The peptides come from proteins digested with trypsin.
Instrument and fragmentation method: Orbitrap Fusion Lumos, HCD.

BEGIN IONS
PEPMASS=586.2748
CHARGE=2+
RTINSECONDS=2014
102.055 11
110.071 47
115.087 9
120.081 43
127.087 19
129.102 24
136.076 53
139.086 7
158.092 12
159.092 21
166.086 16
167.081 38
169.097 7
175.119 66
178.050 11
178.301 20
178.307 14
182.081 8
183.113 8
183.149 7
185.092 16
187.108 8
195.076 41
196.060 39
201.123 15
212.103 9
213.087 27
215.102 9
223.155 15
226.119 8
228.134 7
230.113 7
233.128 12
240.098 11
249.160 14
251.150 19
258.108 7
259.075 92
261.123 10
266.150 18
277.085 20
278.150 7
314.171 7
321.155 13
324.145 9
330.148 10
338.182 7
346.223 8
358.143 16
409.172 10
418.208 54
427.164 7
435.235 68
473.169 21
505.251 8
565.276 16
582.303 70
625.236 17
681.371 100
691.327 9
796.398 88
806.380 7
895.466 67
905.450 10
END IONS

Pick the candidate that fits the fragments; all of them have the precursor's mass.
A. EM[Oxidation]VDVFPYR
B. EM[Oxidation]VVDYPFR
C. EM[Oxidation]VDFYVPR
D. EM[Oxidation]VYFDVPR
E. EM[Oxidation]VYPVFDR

A, that is, EM[Oxidation]VDVFPYR. b and y ions with a match: 8 for A, 5 for B, 5 for C, 4 for D and 4 for E.

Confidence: confident, 99%
Peak assignments: 102.055 -> a1; 120.081 -> Imm-F; 136.076 -> Imm-Y; 158.092 -> y1-NH3; 175.119 -> y1; 187.108 -> internal-VD-CO; 213.087 -> b2-CH4SO; 215.102 -> internal-VD; 233.128 -> internal-PY-CO; 259.075 -> b2-H2O; 261.123 -> internal-PY; 277.085 -> b2; 314.171 -> internal-VDV; 321.155 -> y2-NH3; 338.182 -> y2; 358.143 -> b3-H2O; 418.208 -> y3-NH3; 435.235 -> y3; 473.169 -> b4-H2O; 565.276 -> y4-NH3; 582.303 -> y4; 681.371 -> y5; 796.398 -> y6; 895.466 -> y7